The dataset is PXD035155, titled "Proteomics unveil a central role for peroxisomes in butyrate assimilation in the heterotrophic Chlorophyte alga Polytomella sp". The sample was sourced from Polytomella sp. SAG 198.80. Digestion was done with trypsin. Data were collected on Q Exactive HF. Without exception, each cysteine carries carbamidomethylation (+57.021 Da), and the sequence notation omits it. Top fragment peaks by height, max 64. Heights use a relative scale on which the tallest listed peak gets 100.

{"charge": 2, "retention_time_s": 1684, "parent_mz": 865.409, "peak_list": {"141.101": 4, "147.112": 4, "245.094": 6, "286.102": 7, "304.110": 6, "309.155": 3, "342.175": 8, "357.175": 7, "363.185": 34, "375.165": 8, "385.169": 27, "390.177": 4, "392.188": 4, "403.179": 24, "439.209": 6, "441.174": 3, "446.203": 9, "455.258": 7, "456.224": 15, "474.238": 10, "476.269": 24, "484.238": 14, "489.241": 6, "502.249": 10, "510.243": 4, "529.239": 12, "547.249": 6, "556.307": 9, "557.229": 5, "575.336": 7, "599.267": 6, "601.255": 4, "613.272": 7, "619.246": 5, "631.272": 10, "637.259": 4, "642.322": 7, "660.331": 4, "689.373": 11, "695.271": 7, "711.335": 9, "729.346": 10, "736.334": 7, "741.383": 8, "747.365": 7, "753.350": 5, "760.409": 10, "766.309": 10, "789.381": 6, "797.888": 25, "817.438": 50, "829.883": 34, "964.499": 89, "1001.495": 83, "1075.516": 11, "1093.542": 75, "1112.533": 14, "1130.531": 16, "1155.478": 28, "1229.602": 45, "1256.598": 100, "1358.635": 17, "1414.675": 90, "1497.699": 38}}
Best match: APM[Oxidation]GTYEFGANVISEK
Assignment confidence: 0.99
Runners-up: -
Modifications: oxidation on M3; Elemental formula: C76H116N18O26S; Source protein: Mitochondrial import receptor subunit TOM40 (PPAR00522_LOCUS12529, A0A7S0V429); Order not fixed by the main ion series: P2-M3, G4-T5, S14-E15
Peak labels: 147.112 [y1]; 363.185 [y3]; 476.269 [y4]; 575.336 [y5]; 689.373 [y6]; 760.409 [y7]; 817.438 [y8]; 964.499 [y9]; 1093.542 [y10]; 1256.598 [y11]; 1414.675 [y13]; 829.883 [y15 2+]; 637.259 [b6]; 766.309 [b7]; 1155.478 [b11]; 474.238 [y9-NH3 2+]; 1075.516 [y10-H2O]; 797.888 [y15-CH4SO 2+]; 309.155 [b4-CH4SO]; 619.246 [b6-H2O]; 141.101 [a2]; 245.094 [int. PM[Oxidation]]; 342.175 [int. GANV]; 390.177 [int. FGAN]